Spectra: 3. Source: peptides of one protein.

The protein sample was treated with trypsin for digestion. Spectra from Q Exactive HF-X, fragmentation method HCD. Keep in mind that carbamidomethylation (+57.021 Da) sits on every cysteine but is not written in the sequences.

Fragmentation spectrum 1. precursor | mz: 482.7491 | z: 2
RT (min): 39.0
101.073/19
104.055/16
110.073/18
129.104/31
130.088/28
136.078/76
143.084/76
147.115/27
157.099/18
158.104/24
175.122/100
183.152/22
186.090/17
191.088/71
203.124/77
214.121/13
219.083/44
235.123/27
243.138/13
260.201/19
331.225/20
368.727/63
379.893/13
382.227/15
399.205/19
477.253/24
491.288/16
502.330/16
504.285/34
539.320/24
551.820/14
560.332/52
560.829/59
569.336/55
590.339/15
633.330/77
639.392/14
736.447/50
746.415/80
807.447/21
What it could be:
- SMIEESLR - 0.95
Marked peaks: 175.122 (y1), 504.285 (y4), 633.330 (y5), 746.415 (y6), 219.083 (b2), 191.088 (a2), 104.055 (imm(M))

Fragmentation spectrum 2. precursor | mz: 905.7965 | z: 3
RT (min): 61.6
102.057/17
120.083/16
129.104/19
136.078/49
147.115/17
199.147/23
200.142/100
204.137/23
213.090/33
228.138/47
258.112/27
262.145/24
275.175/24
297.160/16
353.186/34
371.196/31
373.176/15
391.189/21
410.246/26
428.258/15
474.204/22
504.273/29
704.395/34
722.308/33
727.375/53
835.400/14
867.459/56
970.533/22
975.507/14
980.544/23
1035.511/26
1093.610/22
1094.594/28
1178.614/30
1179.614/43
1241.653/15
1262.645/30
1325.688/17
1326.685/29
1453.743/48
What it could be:
- NISLIKDDAYEPDFNLYSIIEDK - 0.99
Marked peaks: 147.115 (y1), 262.145 (y2), 391.189 (y3), 504.273 (y4), 704.395 (y6), 867.459 (y7), 980.544 (y8), 1094.594 (y9), 1241.653 (y10), 1453.743 (y12), 727.375 (y12++), 228.138 (b2), 428.258 (b4), 970.533 (b9), 1262.645 (b11), 129.104 (y1-H2O), 373.176 (y3-H2O), 297.160 (b3-H2O), 410.246 (b4-H2O), 200.142 (a2), 213.090 (internal PD), 474.204 (internal PDFN), 102.057 (imm(E)), 120.083 (imm(F)), 136.078 (imm(Y))

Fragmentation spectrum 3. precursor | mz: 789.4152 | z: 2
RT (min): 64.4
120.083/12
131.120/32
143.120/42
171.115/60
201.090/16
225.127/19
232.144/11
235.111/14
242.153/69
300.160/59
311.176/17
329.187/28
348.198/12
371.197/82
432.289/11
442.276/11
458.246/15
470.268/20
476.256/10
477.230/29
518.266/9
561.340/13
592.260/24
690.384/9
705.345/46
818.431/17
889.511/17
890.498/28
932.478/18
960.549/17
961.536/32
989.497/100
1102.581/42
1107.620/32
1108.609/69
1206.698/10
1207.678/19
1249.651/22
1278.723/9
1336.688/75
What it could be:
- LQSFLGNILDNMGR - 0.90
Marked peaks: 232.144 (y2), 477.230 (y4), 592.260 (y5), 705.345 (y6), 818.431 (y7), 932.478 (y8), 989.497 (y9), 1102.581 (y10), 1249.651 (y11), 1336.688 (y12), 242.153 (b2), 329.187 (b3), 476.256 (b4), 225.127 (b2-NH3), 311.176 (b3-H2O), 458.246 (b4-H2O), 235.111 (internal SF), 348.198 (internal SFL), 120.083 (imm(F))
Probably co-isolated: AVEAVFASIQETLAK/2 at m/z 788.95, with 171.115 (b2), 300.160 (b3), 371.197 (b4), 432.289 (y4), 470.268 (b5), 889.511 (y8), 960.549 (y9), 1107.620 (y10), 1206.698 (y11)

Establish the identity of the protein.
Putative transcriptional regulator (NifA/NtrC family), LevR (BTBSAS_40058, A0A1D2KTN0, Brochothrix thermosphacta).

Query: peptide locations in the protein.
NISLIKDDAYEPDFNLYSIIEDK (403-425), SMIEESLR (485-492), LQSFLGNILDNMGR (739-752).

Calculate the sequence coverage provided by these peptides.
Of the 943 residues in the protein, the peptides cover 45, or 5%.